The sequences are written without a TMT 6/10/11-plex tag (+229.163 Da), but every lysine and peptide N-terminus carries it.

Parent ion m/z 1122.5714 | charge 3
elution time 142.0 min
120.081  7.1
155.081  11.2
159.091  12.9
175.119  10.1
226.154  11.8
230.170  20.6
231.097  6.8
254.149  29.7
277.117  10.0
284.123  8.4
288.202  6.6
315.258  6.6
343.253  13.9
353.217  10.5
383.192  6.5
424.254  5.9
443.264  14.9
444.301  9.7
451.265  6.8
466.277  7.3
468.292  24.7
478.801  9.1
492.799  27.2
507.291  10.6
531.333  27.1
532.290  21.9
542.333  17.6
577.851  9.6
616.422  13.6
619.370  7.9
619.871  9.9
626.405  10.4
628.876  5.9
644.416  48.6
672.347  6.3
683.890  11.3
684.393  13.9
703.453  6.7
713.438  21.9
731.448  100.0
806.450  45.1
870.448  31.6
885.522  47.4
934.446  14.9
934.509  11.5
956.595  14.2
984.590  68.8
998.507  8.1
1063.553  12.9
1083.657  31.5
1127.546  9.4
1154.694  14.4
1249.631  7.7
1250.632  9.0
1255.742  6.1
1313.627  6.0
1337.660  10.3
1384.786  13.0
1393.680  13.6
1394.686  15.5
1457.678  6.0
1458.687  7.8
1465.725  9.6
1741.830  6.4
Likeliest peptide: ITSISPGVVATEIFEAGSWEQPTGM(+15.99)PM(+15.99)LR
Estimated confidence: 0.99
Theoretical neutral mass: 3364.6886 Da
Mass error: +1.1 ppm
Share of listed intensity explained: 69%
Bond coverage: 15 of 28
Protein match: GH01837p (FOHSDR, Q9VDC0)
Fragment ions: Imm-F (120.081), int PG (155.081), Imm-W (159.091), y1 (175.119), tag ion (230.170), int TE (231.097), int PGV (254.149), int FE (277.117), y2 (288.202), a1 (315.258), b1 (343.253), int PGVV (353.217), int PGVVA (424.254), b2 (444.301), y4-CH4SO (468.292), b3 (531.333), y4 (532.290), a4 (616.422), b4-H2O (626.405), b4 (644.416), y6-CH4SO (672.347), a5 (703.453), b5-H2O (713.438), b5 (731.448), y8-CH4SO (870.448), b7 (885.522), y8 (934.446), a8 (956.595), b8 (984.590), y9-CH4SO (998.507), b9 (1083.657), y10-CH4SO (1127.546), b10 (1154.694), b11 (1255.742), y11-CH4SO (1313.627), b12 (1384.786), y13-CH4SO (1457.678), y13-CH4SO iso1 (1458.687)

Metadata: Sample: Drosophila melanogaster. Recorded for this sample: run type: fraction series; strain: w1118; material: thorax (skeletal muscle), male; mixed conditions: age 1 week and 8 weeks; fraction: 1. Protein digestion was performed with trypsin. MS instrument: Orbitrap Fusion | fragmentation: HCD.